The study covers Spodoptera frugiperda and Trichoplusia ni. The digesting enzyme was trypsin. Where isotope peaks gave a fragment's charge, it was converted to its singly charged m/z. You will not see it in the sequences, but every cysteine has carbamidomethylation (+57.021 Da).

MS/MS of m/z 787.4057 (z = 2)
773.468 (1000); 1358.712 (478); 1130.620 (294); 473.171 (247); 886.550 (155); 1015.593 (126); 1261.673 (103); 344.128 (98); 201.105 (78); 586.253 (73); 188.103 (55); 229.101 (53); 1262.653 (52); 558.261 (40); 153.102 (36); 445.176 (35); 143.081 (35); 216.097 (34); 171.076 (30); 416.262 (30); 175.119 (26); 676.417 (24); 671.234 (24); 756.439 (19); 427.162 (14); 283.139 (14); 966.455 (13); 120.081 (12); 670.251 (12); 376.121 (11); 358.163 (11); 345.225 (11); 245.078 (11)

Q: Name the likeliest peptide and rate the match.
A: NTPMDEIPFLAVAR
Match probability: 0.99

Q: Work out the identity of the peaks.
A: 773.468 (y_7), 1358.712 (y_12), 1130.620 (y_10), 473.171 (int(PMDE)), 886.550 (y_8), 1015.593 (y_9), 344.128 (int(PMD)), 201.105 (int(PM-CO)), 586.253 (int(PMDEI)), 188.103 (a_2), 229.101 (int(PM)), 445.176 (int(TPMD)), 216.097 (b_2), 416.262 (y_4), 175.119 (y_1), 676.417 (y_6), 671.234 (b_6-NH3), 756.439 (y_7-NH3), 427.162 (b_4-NH3), 120.081 (immonium F), 670.251 (b_6-H2O), 358.163 (int(DEI)), 345.225 (y_3), 245.078 (int(DE))

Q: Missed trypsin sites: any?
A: No, none.

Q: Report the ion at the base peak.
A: It is y_7 at m/z 773.468: the last 7 residues (PFLAVAR), charge 1+.

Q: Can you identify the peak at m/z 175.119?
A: m/z 175.119: y_1, the last residue (R), charge 1+.